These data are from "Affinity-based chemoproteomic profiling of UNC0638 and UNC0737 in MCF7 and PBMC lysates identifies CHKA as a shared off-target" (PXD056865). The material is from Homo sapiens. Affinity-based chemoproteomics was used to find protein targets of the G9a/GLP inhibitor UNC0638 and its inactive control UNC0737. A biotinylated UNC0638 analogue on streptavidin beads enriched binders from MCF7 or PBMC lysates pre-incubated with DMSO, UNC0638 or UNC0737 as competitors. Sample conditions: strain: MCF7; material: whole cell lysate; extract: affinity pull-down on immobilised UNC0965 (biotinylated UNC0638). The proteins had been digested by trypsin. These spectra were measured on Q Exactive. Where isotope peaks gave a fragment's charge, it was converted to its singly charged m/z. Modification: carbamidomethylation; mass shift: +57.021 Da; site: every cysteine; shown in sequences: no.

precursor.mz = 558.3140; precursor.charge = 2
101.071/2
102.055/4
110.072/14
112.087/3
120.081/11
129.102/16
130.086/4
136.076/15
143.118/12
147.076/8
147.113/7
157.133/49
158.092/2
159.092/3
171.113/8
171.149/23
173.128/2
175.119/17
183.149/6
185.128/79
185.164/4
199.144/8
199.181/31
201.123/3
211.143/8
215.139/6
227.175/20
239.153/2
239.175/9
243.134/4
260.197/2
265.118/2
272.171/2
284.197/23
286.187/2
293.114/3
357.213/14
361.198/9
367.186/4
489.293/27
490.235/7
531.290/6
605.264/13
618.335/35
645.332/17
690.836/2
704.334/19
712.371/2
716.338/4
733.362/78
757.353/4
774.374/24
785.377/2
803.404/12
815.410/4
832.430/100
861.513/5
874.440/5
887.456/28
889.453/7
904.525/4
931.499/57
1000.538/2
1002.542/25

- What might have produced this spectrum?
  #1 LAVVDEWRK [99%]

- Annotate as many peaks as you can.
  y1 at 147.113, y3 at 489.293, y4 at 618.335, y5 at 733.362, y5++ at 367.186, y6 at 832.430, y7 at 931.499, y8 at 1002.542, b2 at 185.128, b3 at 284.197, y1-H2O at 129.102, y1-NH3 at 130.086, y2-NH3 at 286.187, y5-NH3 at 716.338, y6-NH3 at 815.410, a2 at 157.133, int(AV-CO) at 143.118, int(AV) at 171.113, int(VV-CO) at 171.149, int(VV) at 199.144, E immonium at 102.055, R-NH3 immonium at 112.087, W immonium at 159.092

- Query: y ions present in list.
  y1, y3, y4, y5, y6, y7 and y8.

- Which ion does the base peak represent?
  The signal at m/z 832.430 corresponds to y6, namely the last 6 residues (VDEWRK), charge 1+.